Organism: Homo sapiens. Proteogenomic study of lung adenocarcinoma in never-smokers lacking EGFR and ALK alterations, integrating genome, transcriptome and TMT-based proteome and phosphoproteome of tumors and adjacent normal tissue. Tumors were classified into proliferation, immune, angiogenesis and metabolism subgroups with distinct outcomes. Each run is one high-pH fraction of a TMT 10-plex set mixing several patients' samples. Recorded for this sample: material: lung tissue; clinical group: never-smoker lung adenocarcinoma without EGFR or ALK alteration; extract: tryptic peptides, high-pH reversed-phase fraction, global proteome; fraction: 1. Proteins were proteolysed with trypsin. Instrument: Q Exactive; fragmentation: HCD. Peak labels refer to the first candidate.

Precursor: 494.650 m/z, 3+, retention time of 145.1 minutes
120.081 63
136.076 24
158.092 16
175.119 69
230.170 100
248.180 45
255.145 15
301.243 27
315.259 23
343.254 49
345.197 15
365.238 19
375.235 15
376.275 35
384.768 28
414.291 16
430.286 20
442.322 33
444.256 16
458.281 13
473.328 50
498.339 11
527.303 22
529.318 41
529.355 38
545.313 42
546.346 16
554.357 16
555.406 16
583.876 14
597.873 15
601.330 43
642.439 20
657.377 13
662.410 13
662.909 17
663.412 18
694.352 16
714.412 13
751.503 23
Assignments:
y1: 175.119
y3: 375.235
y5: 601.330
y6: 714.412
b1: 343.254
b2: 442.322
b3: 555.406
b5++: 384.768
b8++: 554.357
b9++: 597.873
y1-NH3: 158.092
b5-NH3: 751.503
a1: 315.259
cleaved tag: 230.170
Assignment: [TMT6plex]-LVLGRLPESLR
Probability: 99%
Formula: C64[13C]4H121N18[15N]O17 | Calculated mass: 1480.9292 Da | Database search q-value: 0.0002 | Protein's organism: Homo sapiens | Order not shown by the fragments: G4-R5, P7-E8